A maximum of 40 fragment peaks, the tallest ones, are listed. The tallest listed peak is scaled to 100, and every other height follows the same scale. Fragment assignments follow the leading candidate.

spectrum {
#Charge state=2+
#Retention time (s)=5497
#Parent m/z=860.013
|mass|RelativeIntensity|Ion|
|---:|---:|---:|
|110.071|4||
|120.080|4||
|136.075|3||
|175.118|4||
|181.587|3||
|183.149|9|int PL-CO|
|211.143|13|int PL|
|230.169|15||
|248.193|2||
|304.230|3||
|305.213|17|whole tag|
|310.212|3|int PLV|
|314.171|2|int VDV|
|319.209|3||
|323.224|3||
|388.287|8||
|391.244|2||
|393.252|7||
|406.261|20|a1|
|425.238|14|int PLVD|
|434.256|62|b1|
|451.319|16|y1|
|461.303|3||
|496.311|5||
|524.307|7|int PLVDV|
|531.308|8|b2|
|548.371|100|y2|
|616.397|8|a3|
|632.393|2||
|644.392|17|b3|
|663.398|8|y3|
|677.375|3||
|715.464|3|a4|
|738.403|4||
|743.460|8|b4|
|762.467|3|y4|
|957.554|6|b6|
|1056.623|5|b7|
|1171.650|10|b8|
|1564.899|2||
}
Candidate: [TMTpro]-EPLVDVVDPK[TMTpro]
Confidence: 99%
PTMs: a TMTpro tag on the N-terminus and a TMTpro tag on K10 | Elemental formula: C66[13C]14H133N13[15N]4O23 | Explained intensity: 81% | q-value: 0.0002 | Source protein: Protein arginine N-methyltransferase 1 (Prmt1, Q9JIF0) | Position in protein: 234-243 | Observed mass: 1718.011 Da

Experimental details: The sample material stems from Mus musculus. Sample conditions: material: chondrocytes; extract: total protein (unenriched); fraction: 10. Digestion of the proteins employed trypsin. Instrument used: Orbitrap Fusion Lumos.